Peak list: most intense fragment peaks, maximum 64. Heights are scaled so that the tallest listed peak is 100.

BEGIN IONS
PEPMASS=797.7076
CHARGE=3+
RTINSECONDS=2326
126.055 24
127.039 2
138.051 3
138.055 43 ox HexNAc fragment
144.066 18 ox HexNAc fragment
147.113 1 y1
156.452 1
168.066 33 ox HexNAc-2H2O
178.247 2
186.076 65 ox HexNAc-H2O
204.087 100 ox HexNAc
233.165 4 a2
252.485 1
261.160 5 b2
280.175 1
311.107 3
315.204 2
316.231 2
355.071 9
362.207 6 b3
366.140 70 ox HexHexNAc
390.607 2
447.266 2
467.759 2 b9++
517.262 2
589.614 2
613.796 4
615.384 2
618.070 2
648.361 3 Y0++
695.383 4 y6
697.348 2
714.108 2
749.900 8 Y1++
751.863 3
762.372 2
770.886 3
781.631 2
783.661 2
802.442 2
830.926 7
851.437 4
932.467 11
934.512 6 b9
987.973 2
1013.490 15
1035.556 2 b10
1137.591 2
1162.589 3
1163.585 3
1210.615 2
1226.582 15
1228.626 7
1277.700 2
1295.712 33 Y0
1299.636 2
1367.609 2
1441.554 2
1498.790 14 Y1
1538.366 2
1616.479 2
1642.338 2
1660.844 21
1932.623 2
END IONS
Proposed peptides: {"IFTPAAPVHTNK and O-linked sugar of composition HexNAc3Hex3 (+1095.397 Da), position not fixed by the fragments": "probable, 90%"}
Precursor neutral mass: 2390.101 Da

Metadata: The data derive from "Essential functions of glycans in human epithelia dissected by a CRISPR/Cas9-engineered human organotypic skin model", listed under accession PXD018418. Sample species: Homo sapiens. Sample details: run type: fraction series; strain: N/TERT-1 keratinocytes; material: cells; medium: Keratinocyte Serum-free Medium; extract: Jacalin LWAC O-GalNAc glycopeptide enrichment after neuraminidase; fraction: high pH fraction 3. The digest was prepared with trypsin. Instrument for these spectra: Orbitrap Fusion Lumos.